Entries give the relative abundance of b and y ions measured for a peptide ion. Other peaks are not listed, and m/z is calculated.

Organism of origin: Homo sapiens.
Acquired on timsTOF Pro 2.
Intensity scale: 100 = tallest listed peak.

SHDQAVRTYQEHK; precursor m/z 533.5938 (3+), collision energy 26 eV
BEGIN PEAKS
225.098 / 60% b2
566.299 / 87% y9^2
593.784 / 41% b10^2
630.328 / 70% y10^2
658.305 / 80% b11^2
687.842 / 65% y11^2
726.834 / 100% b12^2
805.384 / 58% y6
1315.603 / 70% b11
END PEAKS

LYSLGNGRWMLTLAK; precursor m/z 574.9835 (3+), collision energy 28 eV
BEGIN PEAKS
364.187 / 83% b3
538.308 / 74% y9^2
623.840 / 42% y11^2
646.334 / 72% b11^2
680.382 / 55% y12^2
723.898 / 100% y13^2
805.430 / 44% y14^2
END PEAKS

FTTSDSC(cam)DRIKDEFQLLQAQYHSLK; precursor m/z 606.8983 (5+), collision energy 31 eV
BEGIN PEAKS
347.229 / 100% y3
388.208 / 47% y6^2
423.727 / 62% y7^2
484.288 / 74% y4
544.298 / 77% y9^2
600.840 / 48% y10^2
647.351 / 48% y5
664.870 / 59% y11^2
713.817 / 37% b12^2
775.410 / 32% y6
846.447 / 64% y7
974.505 / 48% y8
1087.589 / 34% y9
END PEAKS

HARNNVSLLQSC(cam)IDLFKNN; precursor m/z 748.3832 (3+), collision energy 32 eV
BEGIN PEAKS
247.104 / 31% y2
346.683 / 66% b6^2
375.199 / 46% y3
390.199 / 45% b7^2
446.741 / 60% b8^2
479.247 / 49% b4
503.283 / 100% b9^2
512.250 / 38% y8^2
522.267 / 66% y4
555.766 / 64% y9^2
567.312 / 52% b10^2
610.828 / 99% b11^2
619.795 / 8% y10^2
635.351 / 43% y5
690.844 / 43% b12^2
692.359 / 49% b6
747.386 / 49% b13^2
750.378 / 21% y6
776.395 / 62% y13^2
779.391 / 24% b7
804.899 / 51% b14^2
861.441 / 52% b15^2
892.475 / 25% b8
934.975 / 46% b16^2
999.023 / 45% b17^2
1005.559 / 18% b9
1023.493 / 5% y8
1110.525 / 53% y9
1220.649 / 14% b11
1238.583 / 22% y10
END PEAKS

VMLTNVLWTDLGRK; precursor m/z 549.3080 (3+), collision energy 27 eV
BEGIN PEAKS
231.116 / 61% b2
344.200 / 53% b3
345.201 / 37% y6^2
473.319 / 18% y4
559.291 / 37% b5
588.346 / 54% y5
601.338 / 100% y10^2
651.862 / 76% y11^2
658.359 / 31% b6
689.394 / 97% y6
708.404 / 93% y12^2
773.924 / 93% y13^2
875.473 / 52% y7
988.557 / 42% y8
1087.626 / 40% y9
1201.669 / 14% y10
END PEAKS

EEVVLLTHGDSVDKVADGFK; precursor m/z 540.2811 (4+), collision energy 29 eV
BEGIN PEAKS
259.092 / 34% b2
294.181 / 29% y2
351.203 / 46% y3
382.719 / 60% y7^2
440.232 / 56% y8^2
466.230 / 49% y4
533.282 / 36% y10^2
537.267 / 30% y5
619.307 / 6% y12^2
636.335 / 55% y6
683.397 / 20% b6
687.836 / 100% y13^2
738.360 / 62% y14^2
764.430 / 27% y7
794.902 / 52% y15^2
851.444 / 47% y16^2
879.457 / 47% y8
900.978 / 29% y17^2
950.512 / 14% y18^2
1237.606 / 26% y12
END PEAKS

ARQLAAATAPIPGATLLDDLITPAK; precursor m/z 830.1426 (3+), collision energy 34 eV
BEGIN PEAKS
315.203 / 89% y3
476.272 / 65% b10^2
532.814 / 100% b11^2
611.362 / 32% b6
682.399 / 34% b7
712.903 / 100% y14^2
783.447 / 61% b8
854.484 / 84% b9
985.556 / 45% y9
1064.621 / 57% b11
END PEAKS

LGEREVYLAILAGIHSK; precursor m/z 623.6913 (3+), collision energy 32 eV
BEGIN PEAKS
363.219 / 74% y7^2
371.204 / 17% y3
419.761 / 36% y8^2
455.279 / 87% y9^2
456.257 / 24% b4
516.280 / 75% b9^2
541.309 / 53% y5
572.822 / 70% b10^2
612.346 / 100% y6
629.364 / 56% b11^2
684.367 / 23% b6
707.409 / 21% y13^2
725.430 / 45% y7
838.515 / 49% y8
847.431 / 31% b7
909.552 / 47% y9
960.515 / 37% b8
1031.552 / 48% b9
1144.636 / 30% b10
1257.720 / 26% b11
END PEAKS

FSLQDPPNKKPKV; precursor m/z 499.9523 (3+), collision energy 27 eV
BEGIN PEAKS
235.108 / 66% b2
343.234 / 61% y3
454.290 / 62% y8^2
471.329 / 36% y4
476.250 / 58% b4
575.833 / 38% y10^2
591.277 / 37% b5
626.838 / 100% b11^2
632.375 / 16% y11^2
675.891 / 60% y12^2
907.572 / 48% y8
END PEAKS

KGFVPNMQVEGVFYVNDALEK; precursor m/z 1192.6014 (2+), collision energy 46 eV
BEGIN PEAKS
432.261 / 52% b4
575.304 / 63% y5
643.356 / 74% b6
902.455 / 100% b8
1130.566 / 72% b10
1197.615 / 10% y10
END PEAKS

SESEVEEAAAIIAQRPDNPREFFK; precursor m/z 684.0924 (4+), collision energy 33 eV
BEGIN PEAKS
217.082 / 33% b2
294.181 / 28% y2
304.114 / 26% b3
412.227 / 35% y6^2
433.157 / 43% b4
441.250 / 15% y3
469.248 / 30% y7^2
532.225 / 28% b5
570.292 / 18% y4
575.288 / 25% y9^2
653.339 / 15% y10^2
661.268 / 10% b6
717.368 / 14% y11^2
752.886 / 42% y12^2
790.310 / 8% b7
809.428 / 100% y13^2
823.446 / 25% y6
841.423 / 24% b16^2
861.347 / 21% b8
865.970 / 74% y14^2
901.489 / 57% y15^2
932.384 / 5% b9
937.008 / 93% y16^2
937.489 / 29% y7
972.526 / 87% y17^2
1003.421 / 11% b10
1037.047 / 66% y18^2
1101.569 / 49% y19^2
1149.569 / 7% y9
1151.103 / 24% y20^2
END PEAKS

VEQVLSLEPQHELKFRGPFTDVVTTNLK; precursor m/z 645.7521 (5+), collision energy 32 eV
BEGIN PEAKS
260.197 / 53% y2
357.177 / 67% b3
475.287 / 70% y4
569.311 / 100% y10^2
569.329 / 31% b5
576.335 / 23% y5
797.933 / 49% y14^2
918.523 / 64% y16^2
1051.573 / 65% y18^2
1164.129 / 86% y20^2
END PEAKS

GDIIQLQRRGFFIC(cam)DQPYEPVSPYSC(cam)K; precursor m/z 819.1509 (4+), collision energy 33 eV
BEGIN PEAKS
286.140 / 42% b3
327.649 / 41% y5^2
371.165 / 31% y6^2
394.175 / 26% y3
469.226 / 54% y8^2
533.747 / 49% y9^2
557.239 / 38% y4
654.292 / 43% y5
663.805 / 63% y11^2
716.396 / 52% b12^2
727.835 / 41% y12^2
741.324 / 65% y6
772.938 / 38% b13^2
840.392 / 12% y7
852.954 / 7% b14^2
910.467 / 33% b15^2
937.445 / 91% y8
974.497 / 100% b16^2
1066.487 / 66% y9
1080.627 / 10% b9
1104.555 / 38% b18^2
1169.076 / 50% b19^2
1229.551 / 7% y10
1267.136 / 6% b21^2
1310.652 / 33% b22^2
1326.604 / 18% y11
END PEAKS